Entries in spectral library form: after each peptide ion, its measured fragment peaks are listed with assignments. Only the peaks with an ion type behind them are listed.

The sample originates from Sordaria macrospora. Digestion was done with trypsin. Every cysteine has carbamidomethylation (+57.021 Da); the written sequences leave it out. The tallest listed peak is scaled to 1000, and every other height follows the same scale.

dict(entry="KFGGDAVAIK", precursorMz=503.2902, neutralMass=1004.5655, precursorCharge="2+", data=[
    (72.080,34,"imm. V"),
    (84.081,849,"imm. K-NH3"),
    (86.097,250,"imm. L/I"),
    (101.108,73,"a1+"),
    (120.080,55,"imm. F"),
    (129.102,1000,"y1-H2O+"),
    (130.086,162,"y1-NH3+"),
    (147.113,308,"y1+"),
    (242.184,16,"y2-H2O+"),
    (248.175,17,"a2+"),
    (258.160,31,"b2-H2O+"),
    (259.144,31,"b2-NH3+"),
    (260.196,105,"y2+"),
    (276.170,53,"b2+"),
    (301.113,41,"internal GGDA"),
    (331.234,140,"y3+"),
    (377.145,21,"internal FGGD"),
    (430.301,30,"y4+"),
    (494.775,38,"p-NH3++"),
    (501.337,61,"y5+"),
    (576.276,54,"b6+"),
    (673.389,20,"y7+"),
    (675.345,115,"b7+"),
    (718.385,23,"a8+"),
    (730.409,406,"y8+"),
    (746.380,230,"b8+"),
    (831.468,17,"a9+"),
    (859.461,59,"b9+"),
    (877.476,375,"y9+")
])
ID confidence: confident

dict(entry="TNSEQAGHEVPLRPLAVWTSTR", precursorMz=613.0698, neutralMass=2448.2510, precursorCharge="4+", data=[
    (175.119,69,"y1+"),
    (189.087,59,"internal TS"),
    (195.087,46,"internal GH"),
    (199.071,77,"b2-NH3+"),
    (216.098,237,"b2+"),
    (217.081,46,"internal SE"),
    (324.127,41,"internal GHE"),
    (345.140,41,"internal SEQ"),
    (363.197,57,"y3+"),
    (464.245,116,"y4+"),
    (648.420,36,"internal PLRPLA"),
    (650.322,125,"y5+"),
    (1009.536,60,"y18++"),
    (1030.566,285,"y9+"),
    (1396.801,1000,"y12+"),
    (1495.874,440,"y13+"),
    (1624.914,580,"y14+"),
    (1761.961,245,"y15+"),
    (1818.993,521,"y16+"),
    (1890.020,465,"y17+"),
    (2000.064,508,"y18-H2O+"),
    (2129.113,121,"y19-H2O+"),
    (2234.164,571,"y20+"),
    (2331.161,189,"y21-NH3+")
])
ID confidence: confident